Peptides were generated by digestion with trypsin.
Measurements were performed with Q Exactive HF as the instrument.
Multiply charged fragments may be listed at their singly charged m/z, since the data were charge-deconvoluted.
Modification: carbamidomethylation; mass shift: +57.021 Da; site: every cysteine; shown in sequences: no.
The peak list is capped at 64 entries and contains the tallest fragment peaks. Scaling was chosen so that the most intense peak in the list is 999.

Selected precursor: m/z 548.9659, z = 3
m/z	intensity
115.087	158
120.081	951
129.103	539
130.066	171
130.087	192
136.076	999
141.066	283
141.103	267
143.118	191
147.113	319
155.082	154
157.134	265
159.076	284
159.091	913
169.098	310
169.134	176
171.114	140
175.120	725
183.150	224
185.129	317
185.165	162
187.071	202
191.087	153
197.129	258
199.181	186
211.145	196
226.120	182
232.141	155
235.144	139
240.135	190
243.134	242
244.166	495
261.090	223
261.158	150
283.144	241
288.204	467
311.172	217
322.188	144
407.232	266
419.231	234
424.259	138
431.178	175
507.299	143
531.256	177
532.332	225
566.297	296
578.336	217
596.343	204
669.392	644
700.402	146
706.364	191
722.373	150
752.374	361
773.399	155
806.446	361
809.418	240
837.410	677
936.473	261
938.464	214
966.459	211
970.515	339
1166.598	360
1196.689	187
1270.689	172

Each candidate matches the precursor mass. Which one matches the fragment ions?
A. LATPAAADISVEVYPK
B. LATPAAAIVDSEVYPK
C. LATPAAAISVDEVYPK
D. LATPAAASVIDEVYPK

Option B: LATPAAAIVDSEVYPK.

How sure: almost certain
Fragment ions: 129.103 [y1-H2O] | 130.087 [y1-NH3] | 136.076 [immonium Y] | 147.113 [y1] | 157.134 [a2] | 185.129 [b2] | 240.135 [int. PAA] | 244.166 [y2] | 311.172 [int. PAAA] | 407.232 [y3] | 424.259 [int. PAAAI] | 431.178 [int. VDSE] | 507.299 [b6-H2O] | 578.336 [b7-H2O] | 596.343 [b7] | 722.373 [y6] | 837.410 [y7] | 936.473 [y8]